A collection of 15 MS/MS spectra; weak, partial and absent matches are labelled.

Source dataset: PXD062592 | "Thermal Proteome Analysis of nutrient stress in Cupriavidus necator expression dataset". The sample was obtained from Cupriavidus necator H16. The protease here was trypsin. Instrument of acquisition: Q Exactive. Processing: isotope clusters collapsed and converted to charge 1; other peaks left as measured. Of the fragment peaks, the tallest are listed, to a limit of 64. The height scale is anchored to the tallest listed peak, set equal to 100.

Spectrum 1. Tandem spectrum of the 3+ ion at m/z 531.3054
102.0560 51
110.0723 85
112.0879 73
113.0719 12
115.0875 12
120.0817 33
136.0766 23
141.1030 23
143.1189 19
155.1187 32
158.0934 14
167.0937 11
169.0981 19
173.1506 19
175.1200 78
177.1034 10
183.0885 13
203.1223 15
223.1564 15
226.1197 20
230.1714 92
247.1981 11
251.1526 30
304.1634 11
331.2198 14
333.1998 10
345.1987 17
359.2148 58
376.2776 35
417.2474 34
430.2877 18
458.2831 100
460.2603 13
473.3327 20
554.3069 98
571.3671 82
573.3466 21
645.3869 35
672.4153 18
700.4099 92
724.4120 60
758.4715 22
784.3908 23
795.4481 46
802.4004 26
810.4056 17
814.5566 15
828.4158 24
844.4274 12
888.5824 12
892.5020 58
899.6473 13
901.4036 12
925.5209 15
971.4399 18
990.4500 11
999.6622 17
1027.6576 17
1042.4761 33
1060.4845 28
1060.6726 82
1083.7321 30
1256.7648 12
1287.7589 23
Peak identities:
y(1) +R: 175.1200
y(2) +E: 304.1634
y(3) +L: 417.2474
y(4) +H: 554.3069
y(6) +GI: 724.4120
y(7) +A: 795.4481
y(8) +P: 892.5020
b(1) +[+229.1629]-E: 359.2148
b(2) +V: 458.2831
b(3) +L: 571.3671
b(4) +E: 700.4099
b(7) +PAG: 925.5209
y(1)-NH3: 158.0934
a(1): 331.2198
a(2): 430.2877
a(4): 672.4153
internal-PA-CO: 141.1030
internal-PA: 169.0981
internal-IH-CO: 223.1564
internal-PAG: 226.1197
internal-IH: 251.1526
imm E: 102.0560
imm H: 110.0723
imm R-NH3: 112.0879
tag ion: 230.1714
Suggested sequence: [+229.1629]-EVLEPAGIHLER
Assignment confidence: confident
Alternatives: n/a
Monoisotopic mass: 1590.8932 Da; Precursor error: +0.7 ppm; Intensity explained: 60%; Source protein: HTH-type transcriptional regulator MetR (H16_B1580, Q0K0V7); Species: Cupriavidus necator

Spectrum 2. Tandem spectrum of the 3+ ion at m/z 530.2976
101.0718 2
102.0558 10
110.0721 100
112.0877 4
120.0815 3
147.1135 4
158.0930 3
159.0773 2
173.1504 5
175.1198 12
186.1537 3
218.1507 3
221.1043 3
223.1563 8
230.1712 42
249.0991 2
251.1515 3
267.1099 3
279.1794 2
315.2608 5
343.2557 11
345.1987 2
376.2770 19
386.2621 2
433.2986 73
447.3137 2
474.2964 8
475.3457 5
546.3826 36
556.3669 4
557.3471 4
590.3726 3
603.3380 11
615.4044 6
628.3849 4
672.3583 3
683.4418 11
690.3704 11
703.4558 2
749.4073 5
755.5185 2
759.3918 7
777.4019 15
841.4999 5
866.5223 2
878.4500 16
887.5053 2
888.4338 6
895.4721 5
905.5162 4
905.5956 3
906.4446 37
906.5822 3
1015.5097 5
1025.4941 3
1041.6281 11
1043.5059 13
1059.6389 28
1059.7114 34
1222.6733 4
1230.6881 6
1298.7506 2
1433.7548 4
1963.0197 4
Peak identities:
y(1) +K[+229.1629]: 376.2770
y(2) +G: 433.2986
y(3) +I: 546.3826
y(4) +H: 683.4418
b(1) +[+229.1629]-L: 343.2557
b(2) +M: 474.2964
b(3) +E: 603.3380
b(4) +S: 690.3704
b(5) +S: 777.4019
b(6) +E: 906.4446
b(7) +H: 1043.5059
b(4)-H2O: 672.3583
b(5)-H2O: 759.3918
b(6)-H2O: 888.4338
b(7)-H2O: 1025.4941
a(1): 315.2608
a(5): 749.4073
a(6): 878.4500
a(7): 1015.5097
internal-HI-CO: 223.1563
internal-EH-H2O: 249.0991
internal-HI: 251.1515
internal-EH: 267.1099
imm E: 102.0558
imm H: 110.0721
tag ion: 230.1712
Suggested sequence: [+229.1629]-LMESSEHIGK[+229.1629]
Assignment confidence: confident
Alternatives: n/a
Monoisotopic mass: 1587.8696 Da; Precursor error: +0.8 ppm; Intensity explained: 70%; Source protein: NAD(P)H-quinone oxidoreductase (H16_A1046, Q0KCT3); Species: Cupriavidus necator

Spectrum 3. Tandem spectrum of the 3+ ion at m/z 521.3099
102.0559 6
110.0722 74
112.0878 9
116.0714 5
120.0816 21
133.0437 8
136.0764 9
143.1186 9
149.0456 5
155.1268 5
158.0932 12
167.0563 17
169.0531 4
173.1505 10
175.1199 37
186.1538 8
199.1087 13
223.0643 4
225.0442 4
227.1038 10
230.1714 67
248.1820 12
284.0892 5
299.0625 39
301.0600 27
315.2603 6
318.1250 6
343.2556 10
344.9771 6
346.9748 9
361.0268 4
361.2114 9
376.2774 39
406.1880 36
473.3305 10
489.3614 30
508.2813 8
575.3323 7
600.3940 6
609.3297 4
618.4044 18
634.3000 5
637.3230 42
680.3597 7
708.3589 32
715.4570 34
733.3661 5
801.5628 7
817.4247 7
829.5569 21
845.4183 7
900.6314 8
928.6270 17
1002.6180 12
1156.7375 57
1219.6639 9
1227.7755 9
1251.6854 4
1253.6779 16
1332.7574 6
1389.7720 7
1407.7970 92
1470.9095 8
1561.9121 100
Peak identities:
y(1) +R: 175.1199
y(3) +AC[+57.0215]: 406.1880
y(5) +ID: 634.3000
y(6) +V: 733.3661
y(8) +K[+229.1629]E: 1219.6639
b(1) +[+229.1629]-L: 343.2556
b(3) +K[+229.1629]E: 829.5569
b(4) +V: 928.6270
b(6) +ID: 1156.7375
b(7) +A: 1227.7755
y(1)-NH3: 158.0932
y(2)-NH3: 318.1250
a(1): 315.2603
a(3): 801.5628
a(4): 900.6314
precursor: 1561.9121
imm E: 102.0559
imm R-NH3: 112.0878
imm C(cam): 133.0437
tag ion: 230.1714
Suggested sequence: [+229.1629]-LK[+229.1629]EVIDAC[+57.0215]R
Assignment confidence: probable
Alternatives: n/a
Monoisotopic mass: 1560.9063 Da; Precursor error: +1.0 ppm; Intensity explained: 38%; Source protein: Valine--tRNA ligase (valS, Q0K841); Species: Cupriavidus necator

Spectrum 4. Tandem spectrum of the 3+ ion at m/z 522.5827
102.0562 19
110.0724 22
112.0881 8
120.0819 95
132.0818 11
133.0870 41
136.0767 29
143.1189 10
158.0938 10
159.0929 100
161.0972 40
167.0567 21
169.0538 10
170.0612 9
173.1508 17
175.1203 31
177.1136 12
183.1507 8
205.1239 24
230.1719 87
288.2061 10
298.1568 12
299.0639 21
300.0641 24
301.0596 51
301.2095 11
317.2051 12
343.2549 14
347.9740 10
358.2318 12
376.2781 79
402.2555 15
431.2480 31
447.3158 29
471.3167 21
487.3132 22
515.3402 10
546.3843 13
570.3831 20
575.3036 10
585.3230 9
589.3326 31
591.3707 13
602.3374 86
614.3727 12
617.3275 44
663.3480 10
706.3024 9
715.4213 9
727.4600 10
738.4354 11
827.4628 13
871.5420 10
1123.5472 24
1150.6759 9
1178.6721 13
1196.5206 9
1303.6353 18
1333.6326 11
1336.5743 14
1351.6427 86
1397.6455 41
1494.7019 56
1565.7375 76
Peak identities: nothing assigned
Suggested sequence: no reliable match

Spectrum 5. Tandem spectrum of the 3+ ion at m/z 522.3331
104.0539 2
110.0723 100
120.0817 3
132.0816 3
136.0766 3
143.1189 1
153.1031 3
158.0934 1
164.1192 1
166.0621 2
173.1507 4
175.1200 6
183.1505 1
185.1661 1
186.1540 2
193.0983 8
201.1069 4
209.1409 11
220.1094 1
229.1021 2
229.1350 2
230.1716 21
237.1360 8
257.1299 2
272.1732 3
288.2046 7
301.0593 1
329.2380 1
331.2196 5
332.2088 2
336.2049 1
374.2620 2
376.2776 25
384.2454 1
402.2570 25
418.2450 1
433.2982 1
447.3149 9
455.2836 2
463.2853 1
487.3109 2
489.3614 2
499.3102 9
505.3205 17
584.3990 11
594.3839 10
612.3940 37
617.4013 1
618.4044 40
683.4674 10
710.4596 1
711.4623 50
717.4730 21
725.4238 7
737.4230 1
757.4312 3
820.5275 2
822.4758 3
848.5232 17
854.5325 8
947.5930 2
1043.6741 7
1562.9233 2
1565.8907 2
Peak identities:
y(1) +K[+229.1629]: 376.2776
y(2) +E: 505.3205
y(3) +L: 618.4044
y(4) +V: 717.4730
y(5) +H: 854.5325
b(1) +[+229.1629]-T: 331.2196
b(2) +A: 402.2570
b(3) +P: 499.3102
b(4) +I: 612.3940
b(5) +V: 711.4623
b(6) +H: 848.5232
b(7) +V: 947.5930
y(2)-H2O: 487.3109
b(2)-H2O: 384.2454
b(4)-H2O: 594.3839
a(2): 374.2620
a(4): 584.3990
a(5): 683.4674
a(6): 820.5275
internal-VH-CO: 209.1409
internal-VH: 237.1360
internal-VHV: 336.2049
imm H: 110.0723
tag ion: 230.1716
Suggested sequence: [+229.1629]-TAPIVHVLEK[+229.1629]
Assignment confidence: confident
Alternatives: n/a
Monoisotopic mass: 1563.9754 Da; Precursor error: +1.3 ppm; Intensity explained: 80%; Source protein: Cyclic nucleotide-binding domain-containing protein (hoxI, Q79IN9); Species: Cupriavidus necator

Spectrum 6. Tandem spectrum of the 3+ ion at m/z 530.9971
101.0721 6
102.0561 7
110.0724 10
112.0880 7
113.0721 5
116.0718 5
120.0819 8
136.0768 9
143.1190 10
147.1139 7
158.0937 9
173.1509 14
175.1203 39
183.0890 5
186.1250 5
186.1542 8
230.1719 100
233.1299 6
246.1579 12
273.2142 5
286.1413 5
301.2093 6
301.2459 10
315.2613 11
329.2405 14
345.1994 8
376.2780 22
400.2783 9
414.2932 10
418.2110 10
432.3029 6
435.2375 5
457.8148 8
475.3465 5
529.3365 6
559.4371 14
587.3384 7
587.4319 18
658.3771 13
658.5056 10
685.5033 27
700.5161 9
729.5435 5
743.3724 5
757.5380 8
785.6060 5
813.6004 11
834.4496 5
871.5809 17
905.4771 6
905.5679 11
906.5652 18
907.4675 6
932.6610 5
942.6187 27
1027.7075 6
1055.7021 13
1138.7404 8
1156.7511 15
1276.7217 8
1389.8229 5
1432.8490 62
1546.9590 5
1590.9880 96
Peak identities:
y(1) +R: 175.1203
y(3) +PY: 435.2375
y(7): 834.4496
b(1) +[+229.1629]-K[+229.1629]: 587.4319
b(3) +VA: 757.5380
b(4) +N: 871.5809
b(5) +A: 942.6187
b(6) +I: 1055.7021
b(7) +T: 1156.7511
y(1)-NH3: 158.0937
y(3)-NH3: 418.2110
b(7)-H2O: 1138.7404
a(1): 559.4371
a(2): 658.5056
a(3): 729.5435
a(6): 1027.7075
precursor: 1590.9880
imm R-NH3: 112.0880
imm Y: 136.0768
tag ion: 230.1719
Suggested sequence: [+229.1629]-K[+229.1629]VANAITPYR
Assignment confidence: probable
Alternatives: n/a
Monoisotopic mass: 1589.9659 Da; Precursor error: +2.2 ppm; Intensity explained: 49%; Source protein: Outer membrane protein assembly factor BamE (bamE, Q0K704); Species: Cupriavidus necator

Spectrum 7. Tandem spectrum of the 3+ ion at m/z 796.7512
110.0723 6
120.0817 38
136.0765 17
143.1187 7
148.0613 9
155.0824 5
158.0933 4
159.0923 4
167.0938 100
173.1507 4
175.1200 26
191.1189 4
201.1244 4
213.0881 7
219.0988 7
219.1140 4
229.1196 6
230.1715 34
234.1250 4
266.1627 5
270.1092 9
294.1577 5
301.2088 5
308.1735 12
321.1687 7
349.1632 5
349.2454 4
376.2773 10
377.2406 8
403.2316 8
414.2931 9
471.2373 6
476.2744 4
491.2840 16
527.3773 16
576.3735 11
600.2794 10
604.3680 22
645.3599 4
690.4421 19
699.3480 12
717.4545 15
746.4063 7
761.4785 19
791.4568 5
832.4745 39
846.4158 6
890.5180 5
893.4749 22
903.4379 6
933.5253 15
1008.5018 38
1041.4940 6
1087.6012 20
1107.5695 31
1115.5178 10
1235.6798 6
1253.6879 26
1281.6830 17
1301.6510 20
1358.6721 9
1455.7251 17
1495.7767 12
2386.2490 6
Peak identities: nothing assigned
Suggested sequence: not identified

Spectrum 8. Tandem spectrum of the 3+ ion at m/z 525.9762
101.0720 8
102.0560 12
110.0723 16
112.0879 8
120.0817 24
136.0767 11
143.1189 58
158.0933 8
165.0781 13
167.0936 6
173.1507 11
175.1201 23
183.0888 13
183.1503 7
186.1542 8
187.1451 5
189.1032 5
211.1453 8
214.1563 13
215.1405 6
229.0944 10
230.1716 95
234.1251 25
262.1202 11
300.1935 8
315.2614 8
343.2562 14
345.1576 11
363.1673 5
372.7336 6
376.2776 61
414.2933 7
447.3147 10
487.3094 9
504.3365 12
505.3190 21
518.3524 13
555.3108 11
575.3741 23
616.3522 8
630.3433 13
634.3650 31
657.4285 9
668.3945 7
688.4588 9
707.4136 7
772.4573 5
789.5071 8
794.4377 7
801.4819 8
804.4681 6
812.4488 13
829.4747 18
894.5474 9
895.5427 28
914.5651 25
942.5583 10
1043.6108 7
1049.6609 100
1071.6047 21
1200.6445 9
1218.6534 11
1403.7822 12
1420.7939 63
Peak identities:
y(1) +K[+229.1629]: 376.2776
y(2) +E: 505.3190
y(3) +E: 634.3650
y(5) +GL: 804.4681
b(5): 772.4573
b(6) +G: 829.4747
b(7) +L: 942.5583
b(8) +E: 1071.6047
b(9) +E: 1200.6445
y(2)-H2O: 487.3094
y(3)-H2O: 616.3522
b(3)-NH3: 555.3108
b(4)-NH3: 668.3945
b(6)-NH3: 812.4488
a(6): 801.4819
a(7): 914.5651
a(8): 1043.6108
imm E: 102.0560
imm R-NH3: 112.0879
tag ion: 230.1716
Suggested sequence: [+229.1629]-REGLSGLEEK[+229.1629]
Assignment confidence: likely
Alternatives: n/a

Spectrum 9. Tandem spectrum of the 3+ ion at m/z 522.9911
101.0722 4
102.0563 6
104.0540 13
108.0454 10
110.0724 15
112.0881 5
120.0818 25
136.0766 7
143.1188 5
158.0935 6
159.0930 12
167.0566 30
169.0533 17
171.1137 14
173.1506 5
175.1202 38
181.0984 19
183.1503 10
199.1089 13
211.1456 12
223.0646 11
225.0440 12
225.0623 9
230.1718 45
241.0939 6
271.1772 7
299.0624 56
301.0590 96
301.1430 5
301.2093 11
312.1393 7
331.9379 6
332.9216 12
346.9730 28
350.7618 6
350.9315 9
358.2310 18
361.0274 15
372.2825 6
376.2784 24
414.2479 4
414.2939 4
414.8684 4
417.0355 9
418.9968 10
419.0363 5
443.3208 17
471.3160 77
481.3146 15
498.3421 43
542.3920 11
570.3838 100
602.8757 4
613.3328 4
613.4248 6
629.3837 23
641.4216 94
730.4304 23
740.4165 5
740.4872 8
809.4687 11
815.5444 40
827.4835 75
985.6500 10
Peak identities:
y(1) +R: 175.1202
y(4) +PLL: 498.3421
y(5) +M: 629.3837
y(6) +T: 730.4304
y(7) +P: 827.4835
y(7)++: 414.2479
b(1) +[+229.1629]-A: 301.2093
b(2) +G: 358.2310
b(3) +L: 471.3160
b(4) +V: 570.3838
b(5) +A: 641.4216
b(6) +V: 740.4872
y(1)-NH3: 158.0935
y(2)-NH3: 271.1772
y(4)-NH3: 481.3146
y(7)-H2O: 809.4687
a(3): 443.3208
a(4): 542.3920
a(5): 613.4248
internal-GL-CO: 143.1188
internal-GL: 171.1137
internal-PT-H2O: 181.0984
internal-PL-CO: 183.1503
internal-PT: 199.1089
internal-PL: 211.1456
imm M: 104.0540
imm R-NH3: 112.0881
tag ion: 230.1718
Suggested sequence: [+229.1629]-AGLVAVPTMPLLR
Assignment confidence: confident
Alternatives: n/a
Monoisotopic mass: 1565.9530 Da; Precursor error: -1.0 ppm; Intensity explained: 58%; Source protein: 2-Aminobenzoate-CoA ligase (abmG, Q0K8X5); Species: Cupriavidus necator

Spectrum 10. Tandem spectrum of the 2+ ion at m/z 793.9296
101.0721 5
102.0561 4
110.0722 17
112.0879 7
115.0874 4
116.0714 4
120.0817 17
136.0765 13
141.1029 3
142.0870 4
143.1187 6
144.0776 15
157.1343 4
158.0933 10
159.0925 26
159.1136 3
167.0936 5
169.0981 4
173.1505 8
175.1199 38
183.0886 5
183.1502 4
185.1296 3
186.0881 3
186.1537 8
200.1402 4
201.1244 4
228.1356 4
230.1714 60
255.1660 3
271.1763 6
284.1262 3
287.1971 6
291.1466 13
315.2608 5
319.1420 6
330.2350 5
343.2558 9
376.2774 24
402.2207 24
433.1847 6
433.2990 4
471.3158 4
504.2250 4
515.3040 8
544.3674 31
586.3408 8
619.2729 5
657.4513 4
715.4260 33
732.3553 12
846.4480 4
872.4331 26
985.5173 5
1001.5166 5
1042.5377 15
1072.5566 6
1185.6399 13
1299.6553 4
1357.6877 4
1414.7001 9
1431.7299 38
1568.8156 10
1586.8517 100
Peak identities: nothing assigned
Suggested sequence: none found

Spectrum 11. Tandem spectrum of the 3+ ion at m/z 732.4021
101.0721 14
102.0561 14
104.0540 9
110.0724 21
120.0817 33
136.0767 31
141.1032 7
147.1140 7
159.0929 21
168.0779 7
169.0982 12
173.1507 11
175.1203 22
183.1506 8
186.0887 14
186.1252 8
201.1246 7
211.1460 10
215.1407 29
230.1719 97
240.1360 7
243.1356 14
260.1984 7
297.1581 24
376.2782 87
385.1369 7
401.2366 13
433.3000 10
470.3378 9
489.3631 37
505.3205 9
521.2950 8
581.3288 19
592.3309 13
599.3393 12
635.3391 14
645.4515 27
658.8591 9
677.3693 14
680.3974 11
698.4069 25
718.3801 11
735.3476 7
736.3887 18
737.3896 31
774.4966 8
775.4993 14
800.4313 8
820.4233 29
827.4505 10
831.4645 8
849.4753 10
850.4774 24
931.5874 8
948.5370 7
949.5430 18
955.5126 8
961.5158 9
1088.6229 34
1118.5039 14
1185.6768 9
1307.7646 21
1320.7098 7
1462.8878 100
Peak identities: nothing assigned
Suggested sequence: unassigned

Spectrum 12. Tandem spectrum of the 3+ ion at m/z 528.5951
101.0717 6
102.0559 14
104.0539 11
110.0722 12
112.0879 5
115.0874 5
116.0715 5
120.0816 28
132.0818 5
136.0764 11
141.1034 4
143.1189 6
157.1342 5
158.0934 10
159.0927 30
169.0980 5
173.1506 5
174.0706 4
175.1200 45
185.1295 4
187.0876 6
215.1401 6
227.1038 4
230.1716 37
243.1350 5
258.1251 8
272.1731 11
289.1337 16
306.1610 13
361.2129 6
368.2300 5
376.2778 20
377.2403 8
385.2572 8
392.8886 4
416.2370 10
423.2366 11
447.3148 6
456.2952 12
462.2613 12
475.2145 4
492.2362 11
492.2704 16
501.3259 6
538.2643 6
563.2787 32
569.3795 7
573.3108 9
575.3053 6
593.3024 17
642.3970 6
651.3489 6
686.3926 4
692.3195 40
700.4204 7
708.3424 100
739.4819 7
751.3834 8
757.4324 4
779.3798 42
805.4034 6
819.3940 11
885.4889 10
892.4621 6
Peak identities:
y(1) +R: 175.1200
y(2) +M: 306.1610
y(3) +W: 492.2362
y(4) +A: 563.2787
y(5) +E: 692.3195
y(6) +L: 805.4034
b(1) +[+229.1629]-F: 377.2403
b(2) +D: 492.2704
b(4) +TD: 708.3424
b(5) +A: 779.3798
b(6) +L: 892.4621
y(1)-NH3: 158.0934
y(2)-NH3: 289.1337
y(3)-NH3: 475.2145
b(3)-H2O: 575.3053
a(5): 751.3834
internal-AL-CO: 157.1342
internal-AL: 185.1295
internal-LE-CO: 215.1401
internal-LE: 243.1350
internal-AW: 258.1251
imm E: 102.0559
imm M: 104.0539
imm R-NH3: 112.0879
imm F: 120.0816
imm W: 159.0927
tag ion: 230.1716
Suggested sequence: [+229.1629]-FDTDALEAWMR
Assignment confidence: confident
Alternatives: n/a
Monoisotopic mass: 1582.7653 Da; Precursor error: -1.1 ppm; Intensity explained: 65%; Source protein: Phosphotransferase family protein (H16_A1099, Q0KCN1); Species: Cupriavidus necator

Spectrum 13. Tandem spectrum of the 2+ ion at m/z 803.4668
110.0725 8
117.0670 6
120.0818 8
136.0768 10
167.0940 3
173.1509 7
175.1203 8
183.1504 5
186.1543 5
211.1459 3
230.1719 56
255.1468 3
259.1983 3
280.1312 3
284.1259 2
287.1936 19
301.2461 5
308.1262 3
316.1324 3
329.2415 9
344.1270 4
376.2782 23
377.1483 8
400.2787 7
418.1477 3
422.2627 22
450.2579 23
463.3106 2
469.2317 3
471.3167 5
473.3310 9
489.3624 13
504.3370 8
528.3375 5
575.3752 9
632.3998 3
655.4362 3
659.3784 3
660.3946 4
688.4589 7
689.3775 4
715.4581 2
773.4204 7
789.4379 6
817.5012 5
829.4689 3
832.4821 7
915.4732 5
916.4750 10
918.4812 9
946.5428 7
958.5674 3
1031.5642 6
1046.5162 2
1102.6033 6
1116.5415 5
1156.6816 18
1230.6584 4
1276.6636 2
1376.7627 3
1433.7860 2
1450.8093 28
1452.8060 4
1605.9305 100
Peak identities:
y(1) +K[+229.1629]: 376.2782
y(2) +Q: 504.3370
y(3) +A: 575.3752
y(4) +G: 632.3998
y(11)++: 660.3946
b(1) +[+229.1629]-G: 287.1936
b(9): 1031.5642
b(10) +A: 1102.6033
b(11) +Q: 1230.6584
a(1): 259.1983
imm Y: 136.0768
tag ion: 230.1719
Suggested sequence: [+229.1629]-GVSPAYVAGAQK[+229.1629]
Assignment confidence: unlikely
Alternatives: [+229.1629]-PFDITIDAQK[+229.1629] (unlikely)
Different peptides fit this precursor.

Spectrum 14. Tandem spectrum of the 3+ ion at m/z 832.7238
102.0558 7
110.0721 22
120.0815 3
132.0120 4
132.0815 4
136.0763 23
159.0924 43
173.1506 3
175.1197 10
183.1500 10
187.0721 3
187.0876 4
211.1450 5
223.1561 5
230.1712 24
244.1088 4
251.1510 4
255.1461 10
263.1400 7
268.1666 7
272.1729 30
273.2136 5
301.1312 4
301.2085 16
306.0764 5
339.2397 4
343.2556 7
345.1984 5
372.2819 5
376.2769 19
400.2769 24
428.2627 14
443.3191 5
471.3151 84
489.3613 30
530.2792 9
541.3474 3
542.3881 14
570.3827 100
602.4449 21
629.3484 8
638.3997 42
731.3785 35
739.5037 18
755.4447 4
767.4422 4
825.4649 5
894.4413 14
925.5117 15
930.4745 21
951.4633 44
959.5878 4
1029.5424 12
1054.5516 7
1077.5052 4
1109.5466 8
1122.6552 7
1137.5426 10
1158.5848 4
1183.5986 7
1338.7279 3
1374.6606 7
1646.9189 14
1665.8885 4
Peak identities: nothing assigned
Suggested sequence: unassigned

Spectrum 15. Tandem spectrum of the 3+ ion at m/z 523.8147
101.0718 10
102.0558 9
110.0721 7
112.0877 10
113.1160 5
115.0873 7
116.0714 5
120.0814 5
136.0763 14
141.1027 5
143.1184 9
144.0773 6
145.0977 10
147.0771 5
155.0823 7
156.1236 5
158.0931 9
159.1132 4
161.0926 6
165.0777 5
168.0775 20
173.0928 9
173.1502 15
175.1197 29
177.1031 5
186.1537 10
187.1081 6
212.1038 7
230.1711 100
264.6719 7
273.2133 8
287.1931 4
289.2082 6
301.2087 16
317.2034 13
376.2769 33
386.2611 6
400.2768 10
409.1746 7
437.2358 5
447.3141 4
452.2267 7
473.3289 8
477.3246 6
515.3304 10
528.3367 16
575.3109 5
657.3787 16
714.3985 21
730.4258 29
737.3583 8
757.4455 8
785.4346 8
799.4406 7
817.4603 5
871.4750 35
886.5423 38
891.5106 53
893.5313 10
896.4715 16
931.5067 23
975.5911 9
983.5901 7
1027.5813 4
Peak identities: nothing assigned
Suggested sequence: unassigned